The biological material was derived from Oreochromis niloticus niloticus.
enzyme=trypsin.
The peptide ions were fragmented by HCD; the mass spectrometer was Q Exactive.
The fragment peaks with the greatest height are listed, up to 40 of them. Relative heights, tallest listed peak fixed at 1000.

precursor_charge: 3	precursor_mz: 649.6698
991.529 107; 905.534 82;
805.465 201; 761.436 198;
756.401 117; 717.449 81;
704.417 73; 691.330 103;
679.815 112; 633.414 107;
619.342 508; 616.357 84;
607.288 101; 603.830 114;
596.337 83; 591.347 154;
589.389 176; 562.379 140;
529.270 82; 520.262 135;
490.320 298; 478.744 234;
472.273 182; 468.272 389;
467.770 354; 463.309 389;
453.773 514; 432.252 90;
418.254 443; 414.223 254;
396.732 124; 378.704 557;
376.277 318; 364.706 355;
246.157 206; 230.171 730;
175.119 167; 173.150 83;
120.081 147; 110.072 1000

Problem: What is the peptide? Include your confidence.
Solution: (+229.16)-QNFHAETEGDVNK(+229.16) (prob. 99%)

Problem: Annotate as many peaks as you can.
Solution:
376.277	y1+
490.320	y2+
589.389	y3+
704.417	y4+
761.436	y5+
991.529	y7+
472.273	b2+
619.342	b3+
756.401	b4+
378.704	b4++
414.223	b5++
478.744	b6++
529.270	b7++
679.815	b10++
520.262	b7-H2O++
591.347	a3+
110.072	immonium H
120.081	immonium F
230.171	cleaved tag